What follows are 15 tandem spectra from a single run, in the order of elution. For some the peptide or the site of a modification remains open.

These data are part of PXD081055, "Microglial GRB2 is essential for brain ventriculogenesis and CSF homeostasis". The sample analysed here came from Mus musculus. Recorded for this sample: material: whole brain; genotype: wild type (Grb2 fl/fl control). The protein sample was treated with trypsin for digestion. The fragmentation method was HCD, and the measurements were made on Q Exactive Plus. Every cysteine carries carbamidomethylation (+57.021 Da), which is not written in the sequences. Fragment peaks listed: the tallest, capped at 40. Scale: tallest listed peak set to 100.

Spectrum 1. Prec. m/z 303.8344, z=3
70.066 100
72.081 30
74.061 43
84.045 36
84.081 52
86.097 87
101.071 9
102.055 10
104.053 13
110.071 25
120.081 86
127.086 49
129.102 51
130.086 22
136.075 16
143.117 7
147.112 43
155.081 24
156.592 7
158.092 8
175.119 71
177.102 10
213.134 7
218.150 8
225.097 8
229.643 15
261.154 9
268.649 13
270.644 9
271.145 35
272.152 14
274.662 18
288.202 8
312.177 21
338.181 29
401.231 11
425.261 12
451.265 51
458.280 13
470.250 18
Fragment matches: y_1 175.119, y_2 288.202, y_1-NH3 158.092, a_2 101.071, Q-NH3 immonium 84.045, L/I immonium 86.097, H immonium 110.071
Assignment: AGQDHLLR
Posterior probability: 60%
Close rivals: something else (40%)

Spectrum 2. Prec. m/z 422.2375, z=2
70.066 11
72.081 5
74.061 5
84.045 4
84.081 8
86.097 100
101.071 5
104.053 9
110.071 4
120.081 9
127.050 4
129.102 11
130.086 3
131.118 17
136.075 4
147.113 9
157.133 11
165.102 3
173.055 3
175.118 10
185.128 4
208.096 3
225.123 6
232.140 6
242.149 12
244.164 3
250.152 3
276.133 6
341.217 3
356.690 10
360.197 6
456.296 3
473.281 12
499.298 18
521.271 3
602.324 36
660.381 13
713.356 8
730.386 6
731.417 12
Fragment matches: y_1 175.118, y_2 232.140, y_3 360.197, y_4 473.281, y_5 602.324, y_6 730.386, b_2 242.149, y_6-NH3 713.356, y_6-H2O^2+ 356.690, b_2-NH3 225.123, E-H2O immonium 84.045, L/I immonium 86.097, Q immonium 101.071
Assignment: LQELQGR
Posterior probability: 98%

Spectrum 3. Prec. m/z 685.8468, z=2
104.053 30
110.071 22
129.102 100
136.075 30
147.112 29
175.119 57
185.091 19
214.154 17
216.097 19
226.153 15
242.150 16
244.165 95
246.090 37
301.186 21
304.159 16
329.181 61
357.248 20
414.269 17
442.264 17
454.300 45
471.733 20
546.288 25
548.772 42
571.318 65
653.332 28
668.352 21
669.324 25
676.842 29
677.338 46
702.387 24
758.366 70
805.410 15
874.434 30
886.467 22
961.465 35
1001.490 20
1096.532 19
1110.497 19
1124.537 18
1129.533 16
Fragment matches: y_1 175.119, y_2 304.159, y_4 546.288, y_6 758.366, y_7 886.467, y_8 1001.490, b_2 242.150, a_2 214.154, parent-H2O^2+ 676.842, parent-NH3^2+ 677.338
Assignment: QLQDKPDLEER
Posterior probability: 99%
Protein's organism: Mus musculus
Probable co-eluting peptide: MNYSGDQGQTIR, charge 2, m/z 685.31; its peaks: b_2 246.090, y_6 702.387, y_8 874.434, y_9 961.465, y_10 1124.537

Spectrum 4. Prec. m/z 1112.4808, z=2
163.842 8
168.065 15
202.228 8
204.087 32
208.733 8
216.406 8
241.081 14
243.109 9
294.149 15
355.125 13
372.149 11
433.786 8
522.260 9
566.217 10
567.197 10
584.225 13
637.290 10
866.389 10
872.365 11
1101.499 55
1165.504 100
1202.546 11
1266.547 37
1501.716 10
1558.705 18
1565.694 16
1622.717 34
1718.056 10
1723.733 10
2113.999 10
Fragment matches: y_2 294.149, y_4 522.260, y_5 637.290, y_7 866.389, y_10 1165.504, y_11 1266.547, y_14 1565.694, y_15 1622.717, y_10-CH4SO 1101.499, y_11-CH4SO 1202.546, b_2-H2O 241.081, b_3-H2O 355.125, b_5-H2O 584.225, NQ internal 243.109, ENQ internal 372.149
Assignment: EENQTGPTTTPSDTQDLDM(+15.99)K
Posterior probability: 90%
Protein's organism: Mus musculus

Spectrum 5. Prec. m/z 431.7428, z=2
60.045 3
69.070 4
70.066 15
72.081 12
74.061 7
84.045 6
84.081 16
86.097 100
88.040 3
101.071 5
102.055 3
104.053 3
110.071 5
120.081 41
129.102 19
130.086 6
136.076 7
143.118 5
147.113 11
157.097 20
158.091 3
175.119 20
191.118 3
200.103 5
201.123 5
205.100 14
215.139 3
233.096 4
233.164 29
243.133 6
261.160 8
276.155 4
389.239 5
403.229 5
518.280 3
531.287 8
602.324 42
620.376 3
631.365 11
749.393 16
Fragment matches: y_1 175.119, y_3 403.229, y_4 531.287, y_5 602.324, y_6 749.393, b_2 261.160, y_1-NH3 158.091, a_2 233.164, AQ internal 200.103, Q-NH3 immonium 84.045, L/I immonium 86.097, D immonium 88.040, Q immonium 101.071, F immonium 120.081
Assignment: IFAQLDR
Posterior probability: 99%
Protein's organism: Mus musculus

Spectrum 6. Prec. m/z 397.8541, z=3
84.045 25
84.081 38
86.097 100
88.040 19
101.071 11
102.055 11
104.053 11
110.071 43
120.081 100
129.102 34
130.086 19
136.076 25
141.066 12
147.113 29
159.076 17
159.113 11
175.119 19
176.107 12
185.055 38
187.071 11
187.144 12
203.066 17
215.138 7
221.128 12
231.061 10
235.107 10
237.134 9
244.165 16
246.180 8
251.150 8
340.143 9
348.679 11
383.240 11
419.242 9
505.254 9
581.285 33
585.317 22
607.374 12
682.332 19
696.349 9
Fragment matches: y_1 147.113, y_2 246.180, y_3 383.240, y_5 585.317, b_2 231.061, y_1-H2O 129.102, y_1-NH3 130.086, y_6-NH3 696.349, y_6-NH3^2+ 348.679, a_1 88.040, a_2 203.066, AMH internal 340.143, Q-NH3 immonium 84.045, K-NH3 immonium 84.081, Q immonium 101.071, M immonium 104.053, H immonium 110.071, F immonium 120.081
Assignment: DDFTQAMHVK
Posterior probability: 99%
Protein's organism: Mus musculus

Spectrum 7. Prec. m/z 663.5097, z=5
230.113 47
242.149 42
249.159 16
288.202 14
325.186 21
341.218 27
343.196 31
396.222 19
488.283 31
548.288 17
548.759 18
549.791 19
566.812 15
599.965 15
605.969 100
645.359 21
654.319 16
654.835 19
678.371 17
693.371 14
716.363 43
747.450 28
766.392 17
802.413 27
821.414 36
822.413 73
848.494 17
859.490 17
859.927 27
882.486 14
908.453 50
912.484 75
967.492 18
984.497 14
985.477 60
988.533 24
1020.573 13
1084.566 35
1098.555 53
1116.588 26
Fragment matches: y_4 488.283, y_8 967.492, y_11^2+ 678.371, y_19^3+ 766.392
Assignment: APESDTGDEDQDQERDAVFLKDNHLAIER
Posterior probability: 60%
Close rivals: something else (40%)

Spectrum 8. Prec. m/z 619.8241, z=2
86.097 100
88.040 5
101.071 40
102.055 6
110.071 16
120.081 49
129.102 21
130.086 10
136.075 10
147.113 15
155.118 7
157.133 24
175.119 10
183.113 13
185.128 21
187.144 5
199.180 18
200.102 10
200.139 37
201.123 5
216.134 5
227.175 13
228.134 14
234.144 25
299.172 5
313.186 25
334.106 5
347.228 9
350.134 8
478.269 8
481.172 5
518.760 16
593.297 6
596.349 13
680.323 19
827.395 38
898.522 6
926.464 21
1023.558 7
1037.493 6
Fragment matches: y_1 147.113, y_2 234.144, y_3 347.228, y_4 478.269, y_5 593.297, y_6 680.323, y_7 827.395, y_8 926.464, b_2 185.128, b_3 313.186, y_1-H2O 129.102, y_1-NH3 130.086, y_2-H2O 216.134, y_9-NH3 1037.493, y_9-H2O^2+ 518.760, a_2 157.133, IS-H2O internal 183.113, AQ internal 200.102, QV-CO internal 200.139, IS internal 201.123, QV internal 228.134, AQV internal 299.172, SDM internal 334.106, FSD internal 350.134, FSDM internal 481.172, L/I immonium 86.097, D immonium 88.040, Q immonium 101.071, F immonium 120.081
Assignment: LAQVFSDMISK
Posterior probability: 99%
Protein's organism: Mus musculus

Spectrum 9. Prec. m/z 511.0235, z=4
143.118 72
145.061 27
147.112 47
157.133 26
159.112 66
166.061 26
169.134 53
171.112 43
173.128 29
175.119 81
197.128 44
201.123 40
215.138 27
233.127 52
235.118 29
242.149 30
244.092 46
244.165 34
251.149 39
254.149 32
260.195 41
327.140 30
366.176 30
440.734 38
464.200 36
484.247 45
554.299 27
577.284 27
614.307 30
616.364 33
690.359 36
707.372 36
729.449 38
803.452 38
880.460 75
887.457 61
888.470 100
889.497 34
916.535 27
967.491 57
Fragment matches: y_1 175.119, y_4 554.299, y_7 880.460, y_7^2+ 440.734, y_8 967.491, y_8^2+ 484.247, y_10^2+ 614.307, b_2 171.112, a_2 143.118, LGA internal 242.149
Assignment: GLLGALTSTPYSPTQHLER
Posterior probability: 90%
Protein's organism: Mus musculus

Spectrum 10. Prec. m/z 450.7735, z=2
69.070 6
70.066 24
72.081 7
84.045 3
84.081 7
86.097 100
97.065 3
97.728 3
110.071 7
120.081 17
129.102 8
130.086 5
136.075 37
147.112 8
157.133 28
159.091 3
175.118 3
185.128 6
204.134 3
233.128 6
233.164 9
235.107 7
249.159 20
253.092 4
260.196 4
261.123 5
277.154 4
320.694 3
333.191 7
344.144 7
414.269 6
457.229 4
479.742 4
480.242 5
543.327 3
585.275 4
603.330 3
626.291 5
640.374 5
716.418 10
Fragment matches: y_1 147.112, y_2 260.196, y_5 603.330, y_6 716.418, b_2 185.128, y_1-H2O 129.102, y_1-NH3 130.086, a_2 157.133, LDD internal 344.144, ILDD internal 457.229, K-NH3 immonium 84.081, L/I immonium 86.097
Assignment: AILDDLLK
Posterior probability: 98%
Protein's organism: Mus musculus

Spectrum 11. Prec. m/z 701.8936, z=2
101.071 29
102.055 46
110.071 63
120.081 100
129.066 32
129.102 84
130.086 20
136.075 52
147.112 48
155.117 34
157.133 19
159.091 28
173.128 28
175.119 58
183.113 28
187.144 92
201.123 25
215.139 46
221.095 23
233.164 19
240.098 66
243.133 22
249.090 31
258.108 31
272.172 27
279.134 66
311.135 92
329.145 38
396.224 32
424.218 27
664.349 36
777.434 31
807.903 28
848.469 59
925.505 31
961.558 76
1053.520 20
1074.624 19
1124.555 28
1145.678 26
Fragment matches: y_1 147.112, y_6 664.349, y_7 777.434, y_8 848.469, y_9 961.558, y_11 1145.678, b_2 258.108, b_3 329.145, y_1-H2O 129.102, y_1-NH3 130.086, b_2-H2O 240.098, b_3-H2O 311.135, b_4-H2O 424.218, a_1 102.055, Q immonium 101.071
Assignment: EQAILALTSTLDK
Posterior probability: 99%
Protein's organism: Mus musculus

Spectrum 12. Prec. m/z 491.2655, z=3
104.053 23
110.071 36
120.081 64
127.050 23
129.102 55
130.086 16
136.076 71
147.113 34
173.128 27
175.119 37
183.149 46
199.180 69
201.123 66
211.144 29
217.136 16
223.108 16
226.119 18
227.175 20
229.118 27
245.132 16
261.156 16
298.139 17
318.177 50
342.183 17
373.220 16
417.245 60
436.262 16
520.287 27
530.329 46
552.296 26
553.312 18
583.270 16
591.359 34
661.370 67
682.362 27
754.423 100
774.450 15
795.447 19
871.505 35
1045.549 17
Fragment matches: y_1 147.113, y_2 261.156, y_3 318.177, y_4 417.245, y_5 530.329, y_6 661.370, y_7 774.450, y_8 871.505, y_1-H2O 129.102, y_1-NH3 130.086, b_2-H2O 127.050, b_3-H2O 226.119, b_6-H2O 583.270, PIM internal 342.183, M immonium 104.053
Assignment: GSVEDIPIMLVGNK
Posterior probability: 85%
Close rivals: something else (15%)

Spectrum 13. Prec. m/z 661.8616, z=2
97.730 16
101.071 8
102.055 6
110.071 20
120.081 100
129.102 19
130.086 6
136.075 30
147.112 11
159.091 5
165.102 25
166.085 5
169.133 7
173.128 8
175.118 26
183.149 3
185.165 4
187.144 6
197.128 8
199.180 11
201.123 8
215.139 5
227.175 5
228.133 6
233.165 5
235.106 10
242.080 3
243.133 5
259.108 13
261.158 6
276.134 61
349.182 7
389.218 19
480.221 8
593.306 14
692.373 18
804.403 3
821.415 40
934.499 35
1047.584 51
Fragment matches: y_1 175.118, y_3 349.182, y_4 480.221, y_5 593.306, y_6 692.373, y_7 821.415, y_8 934.499, y_9 1047.584, b_2 276.134, b_3 389.218, b_2-NH3 259.108, LI-CO internal 199.180, IE-CO internal 215.139, LI internal 227.175, IE internal 243.133, Q immonium 101.071, E immonium 102.055, F immonium 120.081
Assignment: FQLIEVLMSSR
Posterior probability: 99%
Protein's organism: Mus musculus

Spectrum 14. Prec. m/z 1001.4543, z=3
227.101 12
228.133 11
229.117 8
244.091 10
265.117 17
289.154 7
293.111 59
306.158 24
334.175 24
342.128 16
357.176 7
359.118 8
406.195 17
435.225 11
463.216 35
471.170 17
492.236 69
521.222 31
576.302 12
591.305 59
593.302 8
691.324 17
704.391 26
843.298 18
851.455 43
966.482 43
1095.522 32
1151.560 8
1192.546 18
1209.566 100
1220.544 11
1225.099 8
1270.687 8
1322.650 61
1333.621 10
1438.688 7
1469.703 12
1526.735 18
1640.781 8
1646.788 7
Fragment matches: y_2 306.158, y_3 492.236, y_4 591.305, y_5 704.391, y_6 851.455, y_7 966.482, y_8 1095.522, y_9 1209.566, y_10 1322.650, y_12 1526.735, y_13 1640.781, b_3 334.175, b_4 463.216, b_5 576.302, b_6 691.324, y_9-NH3 1192.546, a_4 435.225, PE internal 227.101, IN internal 228.133, LD internal 229.117, NE internal 244.091, YE-CO internal 265.117, YE internal 293.111, DPE internal 342.128, INE internal 357.176, NED internal 359.118, YEL internal 406.195, PEDE internal 471.170, YELD internal 521.222
Assignment: AVYELDPEDESNNGFINEDFIVWMR
Posterior probability: 99%
Protein's organism: Mus musculus

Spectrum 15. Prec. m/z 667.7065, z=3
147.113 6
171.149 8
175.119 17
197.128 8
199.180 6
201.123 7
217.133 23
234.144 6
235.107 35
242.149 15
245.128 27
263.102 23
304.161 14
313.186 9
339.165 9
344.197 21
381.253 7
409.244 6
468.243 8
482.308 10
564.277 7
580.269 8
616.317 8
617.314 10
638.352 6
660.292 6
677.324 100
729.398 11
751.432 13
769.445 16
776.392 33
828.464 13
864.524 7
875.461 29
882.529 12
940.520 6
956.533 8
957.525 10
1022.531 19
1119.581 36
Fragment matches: y_1 175.119, y_2 304.161, y_4 580.269, y_5 677.324, y_5^2+ 339.165, y_6 776.392, y_7 875.461, y_8 1022.531, y_9 1119.581, b_2 242.149, b_3 313.186, b_7 769.445, b_8 882.529, y_5-NH3 660.292, b_4-NH3 409.244, b_7-H2O 751.432, b_8-H2O 864.524, VP internal 197.128, PF-CO internal 217.133, PF internal 245.128, PFV internal 344.197
Assignment: QLAILTELPFVVPFEER
Posterior probability: 99%
Protein's organism: Mus musculus